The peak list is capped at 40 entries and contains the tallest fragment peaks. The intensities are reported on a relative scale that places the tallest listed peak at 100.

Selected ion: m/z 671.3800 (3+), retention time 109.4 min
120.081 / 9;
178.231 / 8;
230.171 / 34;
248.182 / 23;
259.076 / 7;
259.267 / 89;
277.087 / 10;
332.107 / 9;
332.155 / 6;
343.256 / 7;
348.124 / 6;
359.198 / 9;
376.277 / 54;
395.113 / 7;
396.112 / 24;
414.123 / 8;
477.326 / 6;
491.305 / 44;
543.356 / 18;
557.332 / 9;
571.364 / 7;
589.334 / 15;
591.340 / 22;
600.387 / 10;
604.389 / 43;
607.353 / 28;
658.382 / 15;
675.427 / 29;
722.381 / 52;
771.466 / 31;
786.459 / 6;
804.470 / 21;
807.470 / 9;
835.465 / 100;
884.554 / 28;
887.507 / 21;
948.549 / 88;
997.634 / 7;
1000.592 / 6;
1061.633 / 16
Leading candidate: [TMT6plex]-IM[Oxidation]TMLLIM[Oxidation]EALDK[TMT6plex]
Estimated confidence: 95%
Other possibilities: n/a
PTMs: a TMT 6/10/11-plex tag on the N-terminus, oxidation on M2, oxidation on M8 and a TMT 6/10/11-plex tag on K13
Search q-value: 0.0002
Fragment ions: 230.17 = intact tag, 259.08 = int M[Oxidation]E-H2O, 277.09 = int M[Oxidation]E, 343.26 = b1, 348.12 = int M[Oxidation]EA, 376.28 = y1, 491.31 = y2, 591.34 = b3, 604.39 = y3, 658.38 = b4-CH4SO, 675.43 = y4, 722.38 = b4, 771.47 = b5-CH4SO, 786.46 = y5-H2O, 804.47 = y5, 807.47 = a5, 835.47 = b5, 884.55 = b6-CH4SO, 887.51 = y6-CH4SO, 948.55 = b6, 997.63 = b7-CH4SO, 1000.59 = y7-CH4SO, 1061.63 = b7

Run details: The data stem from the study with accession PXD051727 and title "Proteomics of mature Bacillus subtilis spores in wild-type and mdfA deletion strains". Sample source (organism): Bacillus subtilis PY79. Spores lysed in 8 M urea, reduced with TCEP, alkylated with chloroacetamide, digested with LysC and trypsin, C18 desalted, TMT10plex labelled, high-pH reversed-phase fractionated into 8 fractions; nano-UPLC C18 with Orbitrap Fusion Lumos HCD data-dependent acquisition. Sample conditions: strain: PY79; material: mature spores; extract: high pH reversed-phase peptide fraction; fraction: 8. For digestion, trypsin was used.